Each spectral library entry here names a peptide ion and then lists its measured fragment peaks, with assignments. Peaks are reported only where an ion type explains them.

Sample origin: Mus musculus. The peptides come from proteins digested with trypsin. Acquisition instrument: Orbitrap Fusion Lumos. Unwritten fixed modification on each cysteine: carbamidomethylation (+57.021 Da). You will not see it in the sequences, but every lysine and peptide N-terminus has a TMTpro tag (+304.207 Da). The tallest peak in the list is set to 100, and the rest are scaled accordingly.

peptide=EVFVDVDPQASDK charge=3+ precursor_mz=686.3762
mass 120.08 | ab 45.1 | annotation imm F
mass 226.12 | ab 39.4 | annotation int PQ
mass 305.22 | ab 53.1 | annotation cleaved tag
mass 434.26 | ab 43.4 | annotation b1
mass 451.32 | ab 100.0 | annotation y1
mass 533.33 | ab 45.6 | annotation b2
mass 566.35 | ab 36.0 | annotation y2
mass 653.38 | ab 48.7 | annotation y3
mass 680.40 | ab 69.4 | annotation b3
mass 724.42 | ab 51.1 | annotation y4
mass 894.49 | ab 51.7 | annotation b5
mass 1108.57 | ab 45.0 | annotation b7
Reliability: 0.99

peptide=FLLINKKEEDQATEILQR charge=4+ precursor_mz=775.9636
mass 101.07 | ab 9.0 | annotation imm Q
mass 120.08 | ab 50.9 | annotation imm F
mass 175.12 | ab 70.1 | annotation y1
mass 286.15 | ab 10.0 | annotation y2-17
mass 303.18 | ab 15.9 | annotation y2
mass 305.22 | ab 32.7 | annotation cleaved tag
mass 416.26 | ab 19.8 | annotation y3
mass 424.29 | ab 10.4 | annotation a1
mass 452.28 | ab 40.1 | annotation b1
mass 529.35 | ab 33.3 | annotation y4
mass 565.37 | ab 42.4 | annotation b2
mass 658.39 | ab 10.4 | annotation y5
mass 678.45 | ab 49.8 | annotation b3
mass 715.11 | ab 23.4 | annotation b10^3
mass 759.44 | ab 26.3 | annotation y6
mass 791.54 | ab 18.8 | annotation b4
mass 830.48 | ab 24.0 | annotation y7
mass 858.17 | ab 9.3 | annotation b14^3
mass 941.51 | ab 19.0 | annotation y8-17
mass 958.54 | ab 100.0 | annotation y8
mass 1073.57 | ab 22.5 | annotation y9
mass 1202.60 | ab 25.6 | annotation y10
mass 1331.65 | ab 21.5 | annotation y11
Reliability: 0.99

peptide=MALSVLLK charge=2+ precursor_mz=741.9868
mass 305.22 | ab 52.9 | annotation cleaved tag
mass 408.27 | ab 20.2 | annotation a1
mass 436.26 | ab 48.7 | annotation b1
mass 451.32 | ab 100.0 | annotation y1
mass 507.29 | ab 69.2 | annotation b2
mass 564.41 | ab 34.4 | annotation y2
mass 592.38 | ab 12.4 | annotation a3
mass 620.38 | ab 57.7 | annotation b3
mass 677.50 | ab 28.1 | annotation y3
mass 689.40 | ab 23.9 | annotation b4-18
mass 707.41 | ab 68.4 | annotation b4
mass 776.57 | ab 17.1 | annotation y4
mass 778.49 | ab 12.2 | annotation a5
mass 788.47 | ab 34.0 | annotation b5-18
mass 806.48 | ab 53.9 | annotation b5
mass 863.59 | ab 19.8 | annotation y5
mass 919.57 | ab 36.5 | annotation b6
mass 1032.66 | ab 14.8 | annotation b7
Reliability: 0.99

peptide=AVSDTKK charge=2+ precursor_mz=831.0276
mass 305.22 | ab 48.2 | annotation cleaved tag
mass 348.26 | ab 23.1 | annotation a1
mass 376.25 | ab 100.0 | annotation b1
mass 447.33 | ab 12.4 | annotation a2
mass 451.32 | ab 47.3 | annotation y1
mass 475.32 | ab 47.3 | annotation b2
mass 562.35 | ab 15.8 | annotation b3
mass 677.38 | ab 85.9 | annotation b4
mass 778.42 | ab 16.8 | annotation b5
mass 883.63 | ab 24.6 | annotation y2
mass 984.68 | ab 55.5 | annotation y3
mass 1099.71 | ab 16.2 | annotation y4
mass 1186.74 | ab 45.1 | annotation y5
mass 1210.74 | ab 24.9 | annotation b6
mass 1285.80 | ab 29.1 | annotation y6
Reliability: 0.99